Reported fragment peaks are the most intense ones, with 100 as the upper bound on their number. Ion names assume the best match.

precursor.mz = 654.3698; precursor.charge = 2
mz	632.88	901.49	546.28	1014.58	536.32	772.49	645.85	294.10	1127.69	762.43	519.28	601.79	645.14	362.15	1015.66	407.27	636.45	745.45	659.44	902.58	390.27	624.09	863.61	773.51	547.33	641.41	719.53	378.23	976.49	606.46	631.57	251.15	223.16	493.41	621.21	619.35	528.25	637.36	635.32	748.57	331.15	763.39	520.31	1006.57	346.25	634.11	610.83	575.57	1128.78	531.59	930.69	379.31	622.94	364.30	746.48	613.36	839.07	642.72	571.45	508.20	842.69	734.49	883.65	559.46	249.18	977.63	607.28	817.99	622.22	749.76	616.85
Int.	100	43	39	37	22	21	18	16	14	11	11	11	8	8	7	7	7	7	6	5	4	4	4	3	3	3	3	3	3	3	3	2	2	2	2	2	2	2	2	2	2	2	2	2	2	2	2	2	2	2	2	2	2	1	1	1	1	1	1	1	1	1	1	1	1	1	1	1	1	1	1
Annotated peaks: [(901.49, "y9"), (546.28, "y6"), (1014.58, "y10"), (536.32, "b4"), (772.49, "y8"), (294.10, "b2"), (1127.69, "y11"), (762.43, "b6"), (519.28, "b4-NH3"), (645.14, "precursor-H2O++"), (1015.66, "y10 isotope"), (407.27, "b3"), (745.45, "b6-NH3"), (659.44, "y7"), (390.27, "b3-NH3"), (773.51, "y8 isotope"), (547.33, "y6 isotope"), (641.41, "y7-H2O"), (378.23, "y4"), (528.25, "y6-H2O"), (763.39, "b6 isotope"), (520.31, "b4-NH3 isotope"), (1128.78, "y11 isotope"), (746.48, "b6-NH3 isotope")]
Interpretation: (+43.01)-HIIEILPASSGK
ID confidence: 0.85
Theoretical neutral mass: 1306.7245 Da
Precursor mass error: +0.4 ppm
Explained intensity: 55%
Backbone bonds with an ion: 7 of 11
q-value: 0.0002
From protein: 5-amino-6-(5-phospho-D-ribitylamino)uracil phosphatase YwtE (ywtE, P96741)
Position in protein: 199-210
Precursor neutral mass: 1306.725 Da

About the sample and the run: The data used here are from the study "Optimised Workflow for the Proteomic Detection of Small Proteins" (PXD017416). Sample: Bacillus subtilis subsp. subtilis str. 168. The sample: strain: 168 trp+; material: cells; extract: Lys-C digest; method: LTQ Orbitrap Elite, CID. Precursors were fragmented using CID. MS2 resolution: low (0.5 m/z tolerance).